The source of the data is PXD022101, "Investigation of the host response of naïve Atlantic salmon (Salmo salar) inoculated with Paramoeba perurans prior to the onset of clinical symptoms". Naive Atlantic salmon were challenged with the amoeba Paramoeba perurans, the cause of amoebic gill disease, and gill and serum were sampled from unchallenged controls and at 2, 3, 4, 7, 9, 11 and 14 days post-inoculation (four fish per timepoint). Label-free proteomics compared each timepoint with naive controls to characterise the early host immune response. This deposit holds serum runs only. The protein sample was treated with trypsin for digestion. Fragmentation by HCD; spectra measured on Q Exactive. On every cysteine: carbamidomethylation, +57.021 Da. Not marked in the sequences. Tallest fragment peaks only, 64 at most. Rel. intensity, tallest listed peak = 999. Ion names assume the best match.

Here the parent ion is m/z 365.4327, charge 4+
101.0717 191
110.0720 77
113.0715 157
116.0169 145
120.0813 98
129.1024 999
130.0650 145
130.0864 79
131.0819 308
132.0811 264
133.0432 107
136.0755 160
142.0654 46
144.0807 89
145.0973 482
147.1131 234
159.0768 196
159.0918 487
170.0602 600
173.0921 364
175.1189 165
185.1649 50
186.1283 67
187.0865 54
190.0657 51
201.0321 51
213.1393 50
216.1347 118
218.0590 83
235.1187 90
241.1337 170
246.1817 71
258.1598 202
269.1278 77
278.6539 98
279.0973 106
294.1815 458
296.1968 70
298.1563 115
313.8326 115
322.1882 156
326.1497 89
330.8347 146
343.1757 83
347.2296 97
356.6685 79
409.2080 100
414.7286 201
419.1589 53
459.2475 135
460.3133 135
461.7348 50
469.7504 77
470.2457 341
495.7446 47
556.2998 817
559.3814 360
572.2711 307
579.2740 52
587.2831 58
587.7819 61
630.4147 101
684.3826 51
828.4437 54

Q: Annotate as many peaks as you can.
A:
175.1189  y1 +R
322.1882  y2 +F
459.2475  y3 +H
556.2998  y4 +P
278.6539  y4(2+)
828.4437  y7 +GSK
414.7286  y7(2+)
587.2831  y10(2+) +GCQ
343.1757  b3 +WVG
469.7504  y8-18(2+)
470.2457  y8-17(2+)
258.1598  a2
101.0717  imm Q
110.0720  imm H
120.0813  imm F
133.0432  imm C(cam)
159.0918  imm W
587.7819  y10(2+)+i

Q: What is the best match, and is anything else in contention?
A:
#1 WVGCQGSKPHFR: high

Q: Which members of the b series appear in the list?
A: b3.

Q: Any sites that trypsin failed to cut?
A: Zero missed sites.

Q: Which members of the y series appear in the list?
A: y1, y2, y3, y4, y7 and y10.

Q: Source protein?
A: Sulfhydryl oxidase (LOC106584316, A0A1S3PBL0), residues 402 to 413 (shared; other genes: 1).